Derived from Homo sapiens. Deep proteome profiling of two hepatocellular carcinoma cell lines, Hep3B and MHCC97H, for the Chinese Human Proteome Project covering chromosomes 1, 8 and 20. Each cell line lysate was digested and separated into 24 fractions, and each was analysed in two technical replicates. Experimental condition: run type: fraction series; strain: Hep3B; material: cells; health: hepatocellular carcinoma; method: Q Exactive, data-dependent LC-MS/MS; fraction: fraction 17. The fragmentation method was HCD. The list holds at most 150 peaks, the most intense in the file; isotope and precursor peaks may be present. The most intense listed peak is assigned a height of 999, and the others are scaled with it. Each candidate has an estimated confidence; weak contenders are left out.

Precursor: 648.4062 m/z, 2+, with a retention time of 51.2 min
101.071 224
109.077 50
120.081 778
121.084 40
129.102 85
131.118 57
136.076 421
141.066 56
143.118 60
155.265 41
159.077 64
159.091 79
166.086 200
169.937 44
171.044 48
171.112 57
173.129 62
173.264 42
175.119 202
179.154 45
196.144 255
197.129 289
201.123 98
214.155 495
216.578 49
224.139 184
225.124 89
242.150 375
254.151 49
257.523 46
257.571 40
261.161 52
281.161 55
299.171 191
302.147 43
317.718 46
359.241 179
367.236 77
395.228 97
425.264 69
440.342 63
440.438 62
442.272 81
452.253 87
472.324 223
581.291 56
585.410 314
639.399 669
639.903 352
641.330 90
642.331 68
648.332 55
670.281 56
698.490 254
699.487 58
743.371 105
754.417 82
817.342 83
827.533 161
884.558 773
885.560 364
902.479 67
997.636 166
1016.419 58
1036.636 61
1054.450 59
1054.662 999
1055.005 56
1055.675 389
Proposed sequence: QLGLGEIILAIR
Probability correct: 99%
Next best: none found
Modifications: none
Protein match: Tetratricopeptide repeat protein 33 (TTC33, Q6PID6)
Protein's organism: Homo sapiens
Residues the ladder does not order: Q1-L2, A10-I11
Peak annotations: 1054.662 [y10], 884.558 [y8], 639.399 [precursor-18^2], 214.155 [a2], 242.150 [b2], 885.560 [y8 13C], 639.903 [precursor-18^2 13C], 585.410 [y5], 698.490 [y6], 101.071 [a1], 472.324 [y4], 175.119 [y1], 299.171 [b3], 224.139 [b2-18], 359.241 [y3], 997.636 [y9], 827.533 [y7], 395.228 [b4-17], 225.124 [b2-17], 452.253 [b5-17], 143.118 [internal LG-28], 699.487 [y6 13C], 171.112 [internal LG], 581.291 [b6-17], 281.161 [b3-18]